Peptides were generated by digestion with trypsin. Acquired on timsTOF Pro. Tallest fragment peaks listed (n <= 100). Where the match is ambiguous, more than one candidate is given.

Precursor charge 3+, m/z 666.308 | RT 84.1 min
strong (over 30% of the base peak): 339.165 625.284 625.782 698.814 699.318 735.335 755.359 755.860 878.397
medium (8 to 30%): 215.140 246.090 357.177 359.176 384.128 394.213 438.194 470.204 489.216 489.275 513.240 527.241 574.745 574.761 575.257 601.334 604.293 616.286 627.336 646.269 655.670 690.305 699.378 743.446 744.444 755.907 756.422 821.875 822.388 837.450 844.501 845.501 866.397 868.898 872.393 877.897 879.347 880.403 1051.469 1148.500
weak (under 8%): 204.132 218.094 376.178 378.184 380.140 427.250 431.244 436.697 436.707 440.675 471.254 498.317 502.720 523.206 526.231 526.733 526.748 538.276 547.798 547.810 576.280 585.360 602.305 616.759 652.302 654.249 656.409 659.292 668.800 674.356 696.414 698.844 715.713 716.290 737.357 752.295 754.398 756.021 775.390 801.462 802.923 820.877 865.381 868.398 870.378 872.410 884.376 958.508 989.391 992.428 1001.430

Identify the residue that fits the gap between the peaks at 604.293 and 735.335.
A difference of 131.042 is observed; it matches methionine (M), residue mass 131.040.

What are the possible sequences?
- ELNMIFTFEHMDLDGGK	almost certain, 99%

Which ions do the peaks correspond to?
699.318,y12++ isotope
698.814,y12++
735.335,y7
339.165,b3-H2O
625.782,y11++ isotope
755.860,y13++ isotope
625.284,y11++
755.359,y13++
872.393,y8
359.176,int LNM
877.897,y15++
357.177,b3
470.204,b4-H2O
604.293,y6
489.275,y5
574.761,y10++
1148.500,y10
690.305,y12-NH3++
868.898,b14++
215.140,a2
616.286,y11-H2O++
820.877,y14++
376.178,y4
1001.430,y9
436.697,y8++
204.132,y2
616.759,y11-NH3++
471.254,y5-H2O

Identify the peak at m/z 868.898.
The peak at m/z 868.898 belongs to b14++, i.e. the first 14 residues (ELNMIFTFEHMDLD), charge 2+.

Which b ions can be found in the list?
b3 and b14.